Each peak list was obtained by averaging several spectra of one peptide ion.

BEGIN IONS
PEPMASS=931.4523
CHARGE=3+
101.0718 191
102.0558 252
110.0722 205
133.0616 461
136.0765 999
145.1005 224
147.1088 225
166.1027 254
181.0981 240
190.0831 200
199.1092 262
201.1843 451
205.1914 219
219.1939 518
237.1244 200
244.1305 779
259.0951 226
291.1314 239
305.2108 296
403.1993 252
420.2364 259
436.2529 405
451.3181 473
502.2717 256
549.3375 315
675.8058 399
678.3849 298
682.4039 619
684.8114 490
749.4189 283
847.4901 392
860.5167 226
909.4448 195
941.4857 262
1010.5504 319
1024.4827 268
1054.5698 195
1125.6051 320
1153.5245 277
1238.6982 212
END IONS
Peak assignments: 133.0616 y1 +N | 190.0831 y2 +G | 291.1314 y3 +T | 436.2529 b1 +[+304.2054]-M | 549.3375 b2 +I | 678.3849 b3 +E | 749.4189 b4 +A | 909.4448 b5 +C[+57.0215] | 1024.4827 b6 +D | 1153.5245 b7 +E | 403.1993 internal-PTFG | 502.2717 internal-PTFGV | 102.0558 immonium E | 136.0765 immonium Y | 305.2108 cleaved tag
Leading candidate: [+304.2054]-MIEAC[+57.0215]DENTIGVVPTFGVTYTGN (90%)
Modified residues: an iTRAQ 8-plex tag on the N-terminus and carbamidomethylation on C5
Formula: C114[13C]7H190N29[15N]O41S2
Calculated monoisotopic mass: 2791.3351 Da
Explained intensity: 38%

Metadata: Source species: Escherichia coli. Fragmentation | HCD.